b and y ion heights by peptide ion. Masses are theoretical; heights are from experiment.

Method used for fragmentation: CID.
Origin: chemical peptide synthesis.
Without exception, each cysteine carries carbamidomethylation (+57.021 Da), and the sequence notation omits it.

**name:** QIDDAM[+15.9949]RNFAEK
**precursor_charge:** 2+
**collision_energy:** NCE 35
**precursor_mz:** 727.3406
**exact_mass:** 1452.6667
                 m/z    RelativeIntensity                label
--------------------------------------------------------------
            276.1554                   20                  y2+
            347.1925                   20                  y3+
            472.2038                   20                  b4+
            491.7424                   70                 y8++
            494.2609                   10                  y4+
            549.2559                  100                 y9++
            589.7666                   20                b10++
            606.7693                   30                y10++
            608.3038                   20                  y5+
            654.2879                   80                b11++
            663.3113                   40                y11++
            764.4050                   20                  y6+
            982.4775                   90                  y8+
           1097.5044                   60                  y9+
           1107.4888                   20                  b9+
           1178.5259                   50                 b10+
           1212.5314                   30                 y10+
           1307.5685                   60                 b11+
           1325.6155                   10                 y11+

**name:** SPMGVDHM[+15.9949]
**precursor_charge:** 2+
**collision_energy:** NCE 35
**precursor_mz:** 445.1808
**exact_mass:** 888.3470
                 m/z    RelativeIntensity                label
--------------------------------------------------------------
            166.0532                   10                  y1+
            185.0921                   17                  b2+
            303.1122                    9                  y2+
            316.1326                    8                  b3+
            353.1384                   73                 y6++
            362.6578                    3                 b7++
            373.1540                   10                  b4+
            401.6648                   65                 y7++
            418.1391                   30                  y3+
            472.2224                   14                  b5+
            517.2075                   18                  y4+
            574.2290                  100                  y5+
            587.2494                    7                  b6+
            705.2695                   46                  y6+
            724.3083                   15                  b7+
            802.3222                    2                  y7+

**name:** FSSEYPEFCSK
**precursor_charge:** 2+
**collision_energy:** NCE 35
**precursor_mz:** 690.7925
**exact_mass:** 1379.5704
                 m/z    RelativeIntensity                label
--------------------------------------------------------------
            235.1077                    4                  b2+
            394.1755                    5                  y3+
            451.1823                    6                  b4+
            465.7049                    4                 y7++
            541.2439                    5                  y4+
            573.7422                    5                 y9++
            614.2457                   23                  b5+
            617.2582                    2                y10++
            670.2865                    2                  y5+
            767.3392                  100                  y6+
            840.3410                    3                  b7+
            930.4026                   33                  y7+
            987.4094                    3                  b8+
           1059.4452                    5                  y8+
           1146.4772                   16                  y9+
           1147.4401                   10                  b9+
           1233.5093                    2                 y10+
           1234.4722                    2                 b10+

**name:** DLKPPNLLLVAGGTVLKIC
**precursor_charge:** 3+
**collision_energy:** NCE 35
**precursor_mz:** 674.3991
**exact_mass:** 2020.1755
                 m/z    RelativeIntensity                label
--------------------------------------------------------------
            292.1326                   15                  y2+
            420.2275                   20                  y3+
            502.8106                    5                 b9++
            533.3116                   22                  y4+
            552.3448                   11                b10++
            587.8633                   18                b11++
            616.3741                    7                b12++
            632.3800                    5                  y5+
            695.4086                    4                b14++
            733.4277                    4                  y6+
            735.9393                   16                y14++
            744.9429                   15                b15++
            790.4492                    5                  y7+
            801.4849                   35                b16++
            847.4706                    9                  y8+
            865.5323                  100                b17++
            918.5077                    2                  y9+
            922.0744                   91                b18++
           1004.6139                    2                  b9+
           1103.6823                    4                 b10+

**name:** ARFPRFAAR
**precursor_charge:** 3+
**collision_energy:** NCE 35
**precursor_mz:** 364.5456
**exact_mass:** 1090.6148
                 m/z    RelativeIntensity                label
--------------------------------------------------------------
            159.1002                    3                 y3++
            175.1190                   28                  y1+
            228.1455                   17                  b2+
            232.6344                    6                 y4++
            246.1561                   16                  y2+
            310.6850                    4                 y5++
            314.6875                   34                 b5++
            317.1932                   28                  y3+
            359.2114                  100                 y6++
            375.2139                   23                  b3+
            388.2217                    3                 b6++
            423.7403                   14                 b7++
            432.7456                   76                 y7++
            459.2589                   51                 b8++
            464.2616                   49                  y4+
            472.2667                    3                  b4+
            510.7961                    1                 y8++

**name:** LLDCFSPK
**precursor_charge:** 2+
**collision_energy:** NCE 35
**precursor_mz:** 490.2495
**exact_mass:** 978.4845
                 m/z    RelativeIntensity                label
--------------------------------------------------------------
            227.1754                   20                  b2+
            244.1656                    3                  y2+
            331.1976                    6                  y3+
            342.2024                    3                  b3+
            377.1654                    1                 y6++
            433.7075                    3                 y7++
            478.2660                    3                  y4+
            638.2966                    6                  y5+
            649.3014                    3                  b5+
            736.3334                    4                  b6+
            753.3236                  100                  y6+
            866.4077                    8                  y7+

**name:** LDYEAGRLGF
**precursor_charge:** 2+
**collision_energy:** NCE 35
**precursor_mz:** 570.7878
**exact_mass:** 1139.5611
                 m/z    RelativeIntensity                label
--------------------------------------------------------------
            166.0863                    9                  y1+
            223.1077                   16                  y2+
            229.1183                   14                  b2+
            336.1918                   12                  y3+
            392.1816                   13                  b3+
            403.1956                    2                 b7++
            456.7323                   66                 y8++
            459.7376                    5                 b8++
            488.2484                   35                 b9++
            492.2929                   10                  y4+
            514.2458                    5                 y9++
            521.2242                   33                  b4+
            549.3143                  100                  y5+
            592.2613                   26                  b5+
            620.3515                   93                  y6+
            649.2828                    5                  b6+
            749.3940                   35                  y7+
            805.3839                   30                  b7+
            912.4574                   39                  y8+
            918.4680                   25                  b8+
            975.4894                   29                  b9+
           1027.4844                    5                  y9+

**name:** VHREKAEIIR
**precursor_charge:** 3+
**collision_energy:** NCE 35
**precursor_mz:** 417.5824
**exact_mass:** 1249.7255
                 m/z    RelativeIntensity                label
--------------------------------------------------------------
            175.1190                   32                  y1+
            197.1215                   22                 b3++
            201.1472                    5                 y3++
            237.1346                   19                  b2+
            261.6428                    5                 b4++
            265.6685                    5                 y4++
            288.2030                   92                  y2+
            301.1870                   16                 y5++
            325.6903                   65                 b5++
            361.2088                   92                 b6++
            365.2345                   11                 y6++
            393.2357                   16                  b3+
            401.2871                   62                  y3+
            425.7301                    5                 b7++
            429.7558                   22                 y7++
            482.2722                   16                 b8++
            507.8064                  100                 y8++
            522.2783                   11                  b4+
            530.3297                   54                  y4+
            538.8142                   16                 b9++
            576.3358                   78                 y9++
            601.3668                   49                  y5+
            650.3733                   16                  b5+
            721.4104                   14                  b6+
            729.4617                    3                  y6+

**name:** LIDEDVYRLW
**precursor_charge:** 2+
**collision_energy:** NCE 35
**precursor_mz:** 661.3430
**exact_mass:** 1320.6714
                 m/z    RelativeIntensity                label
--------------------------------------------------------------
            205.0972                    9                  y1+
            227.1754                    9                  b2+
            318.1812                   22                  y2+
            342.2024                   13                  b3+
            471.2449                    9                  b4+
            474.2823                   26                  y3+
            502.7560                   26                 b8++
            548.2589                   26                 y8++
            559.2980                   30                 b9++
            586.2719                   83                  b5+
            637.3456                  100                  y4+
            685.3403                    9                  b6+
            736.4141                   17                  y5+
            848.4036                   13                  b7+
            851.4410                   17                  y6+
           1004.5048                   39                  b8+
           1095.5105                   43                  y8+
           1117.5887                   39                  b9+

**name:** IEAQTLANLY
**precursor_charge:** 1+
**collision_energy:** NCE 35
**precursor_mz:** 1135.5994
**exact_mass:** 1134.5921
                 m/z    RelativeIntensity                label
--------------------------------------------------------------
            543.2773                    3                  b5+
            593.3293                    3                  y5+
            656.3614                    8                  b6+
            694.3770                    5                  y6+
            727.3985                   11                  b7+
            822.4356                    3                  y7+
            841.4414                   20                  b8+
            893.4727                    6                  y8+
            954.5255                  100                  b9+
           1022.5153                    2                  y9+

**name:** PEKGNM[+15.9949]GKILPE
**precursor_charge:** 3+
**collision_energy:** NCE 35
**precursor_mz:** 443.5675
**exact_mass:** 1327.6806
                 m/z    RelativeIntensity                label
--------------------------------------------------------------
            148.0604                    2                  y1+
            227.1026                   12                  b2+
            245.1132                   70                  y2+
            328.7025                    2                 y6++
            337.1523                    2                 b6++
            355.1976                    2                  b3+
            358.1973                    5                  y3+
            402.2202                    1                 y7++
            412.2191                    5                  b4+
            429.7105                    6                 b8++
            486.2526                   22                 b9++
            526.2620                    5                  b5+
            542.7946                  100                b10++
            551.7999                   14                y10++
            591.3210                   10                b11++
            599.3763                    7                  y5+
            616.3212                   18                y11++
            656.3978                    7                  y6+
            673.2974                    3                  b6+
            730.3188                    2                  b7+
            858.4138                    6                  b8+

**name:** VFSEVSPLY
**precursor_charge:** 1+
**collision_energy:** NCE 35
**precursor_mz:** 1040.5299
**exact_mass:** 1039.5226
                 m/z    RelativeIntensity                label
--------------------------------------------------------------
            295.1652                    2                  y2+
            334.1761                    2                  b3+
            392.2180                   43                  y3+
            463.2187                   12                  b4+
            479.2500                   78                  y4+
            562.2871                   12                  b5+
            578.3184                    9                  y5+
            649.3192                   58                  b6+
            707.3610                    7                  y6+
            746.3719                   10                  b7+
            794.3931                   20                  y7+
            859.4560                  100                  b8+
            941.4615                    1                  y8+

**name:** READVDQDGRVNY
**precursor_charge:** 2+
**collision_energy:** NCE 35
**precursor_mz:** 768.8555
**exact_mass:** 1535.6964
                 m/z    RelativeIntensity                label
--------------------------------------------------------------
            286.1510                    2                  b2+
            296.1241                    1                  y2+
            357.1881                    2                  b3+
            472.2150                   50                  b4+
            551.2936                    2                  y4+
            571.2834                   15                  b5+
            590.7651                    2                y10++
            608.3151                  100                  y5+
            621.2971                    4                b11++
            678.3185                   15                b12++
            686.3104                   74                  b6+
            723.3420                    3                  y6+
            814.3690                    5                  b7+
            851.4006                   53                  y7+
            929.3959                   84                  b8+
            966.4276                    5                  y8+
            986.4174                    3                  b9+
           1065.4960                   46                  y9+
           1180.5229                    2                 y10+
           1251.5601                    4                 y11+
           1380.6027                    3                 y12+

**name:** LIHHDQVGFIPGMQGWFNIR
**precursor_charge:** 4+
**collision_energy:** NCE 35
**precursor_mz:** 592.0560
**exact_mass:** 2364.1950
                 m/z    RelativeIntensity                label
--------------------------------------------------------------
            175.1190                    1                  y1+
            248.7978                    1                b6+++
            275.1608                    2                 y4++
            288.2030                    4                  y2+
            368.2005                    9                 y5++
            372.6930                    1                 b6++
            396.7112                    9                 y6++
            402.2459                   16                  y3+
            419.8961                    2               b11+++
            422.2272                    3                 b7++
            438.9033                    4               b12+++
            450.7379                    2                 b8++
            460.7405                   28                 y7++
            482.5835                   18               b13+++
            524.2722                   16                 b9++
            525.2697                   22               b14+++
            526.2607                    8                 y8++
            544.2768                   63               b15+++
            549.3143                   59                  y4+
            554.7715                    3                 y9++
            580.8142                   41                b10++
            603.2979                    8                y10++
            606.3032                    3               b16+++
            616.3202                    3                  b5+
            629.3406                    6                b11++
            655.3260                    7               b17+++
            657.8513                  100                b12++
            659.8399                    5                y11++
            693.3403                    5               b18+++
            713.6829                    3               y18+++
            723.3715                   48                b13++
            731.0350                   11               b19+++
            733.3741                    2                y12++
            735.3937                   21                  y5+
            744.3787                    2                  b6+
            751.3776                    2               y19+++
            761.8848                    1                y13++
            787.4008                   29                b14++
            792.4152                   47                  y6+
            815.9116                   57                b15++
            843.4471                    2                  b7+
            900.4686                    2                  b8+
            908.9512                    8                b16++
            920.4737                    9                  y7+
           1039.5068                    2                b18++
           1047.5370                    3                  b9+
           1160.6211                    6                 b10+